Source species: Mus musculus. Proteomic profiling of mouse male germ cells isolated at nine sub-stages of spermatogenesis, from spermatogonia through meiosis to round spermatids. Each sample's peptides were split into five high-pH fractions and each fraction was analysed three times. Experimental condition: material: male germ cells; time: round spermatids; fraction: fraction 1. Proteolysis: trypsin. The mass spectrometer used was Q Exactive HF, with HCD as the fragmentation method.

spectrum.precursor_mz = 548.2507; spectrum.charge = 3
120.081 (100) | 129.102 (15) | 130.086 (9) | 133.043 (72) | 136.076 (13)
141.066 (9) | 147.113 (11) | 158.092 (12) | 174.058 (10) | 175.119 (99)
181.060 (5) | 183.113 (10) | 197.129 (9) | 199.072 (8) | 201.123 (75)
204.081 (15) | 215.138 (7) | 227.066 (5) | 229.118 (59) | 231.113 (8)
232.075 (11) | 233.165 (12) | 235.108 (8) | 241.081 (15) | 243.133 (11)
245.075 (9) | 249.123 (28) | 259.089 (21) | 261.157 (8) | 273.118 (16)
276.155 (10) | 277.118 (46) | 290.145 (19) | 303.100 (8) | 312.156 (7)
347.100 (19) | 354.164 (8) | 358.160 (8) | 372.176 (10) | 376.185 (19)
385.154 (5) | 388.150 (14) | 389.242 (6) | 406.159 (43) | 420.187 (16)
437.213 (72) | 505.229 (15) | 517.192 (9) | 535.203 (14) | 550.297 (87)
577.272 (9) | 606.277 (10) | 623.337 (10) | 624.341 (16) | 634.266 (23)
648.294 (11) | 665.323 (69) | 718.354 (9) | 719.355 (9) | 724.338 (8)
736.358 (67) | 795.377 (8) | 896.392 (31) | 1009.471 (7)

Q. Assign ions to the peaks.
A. 120.081 = immonium F, 133.043 = immonium C(cam), 158.092 = y1-NH3, 175.119 = y1, 201.123 = a2, 204.081 = internal C(cam)A-CO, 215.138 = internal EL-CO, 229.118 = b2, 232.075 = internal C(cam)A, 233.165 = internal LF-CO, 243.133 = internal EL, 249.123 = internal EF-CO, 261.157 = internal LF, 273.118 = y2-NH3, 277.118 = internal EF, 290.145 = y2, 347.100 = internal C(cam)AD, 354.164 = internal EEL-H2O, 372.176 = internal EEL, 376.185 = b3, 388.150 = internal EFE-H2O, 406.159 = internal EFE, 420.187 = y3-NH3, 437.213 = y3, 505.229 = b4, 535.203 = internal EFEE, 550.297 = y4, 606.277 = a5, 634.266 = b5, 648.294 = y5-NH3, 665.323 = y5, 718.354 = y6-H2O, 736.358 = y6, 896.392 = y7, 1009.471 = y8

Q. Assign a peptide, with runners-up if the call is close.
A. VEFEELC(cam)ADLFDR 0.99

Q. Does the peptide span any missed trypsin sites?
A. No.

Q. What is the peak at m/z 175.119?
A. The peak at m/z 175.119 belongs to y1, i.e. the last residue (R), charge 1+.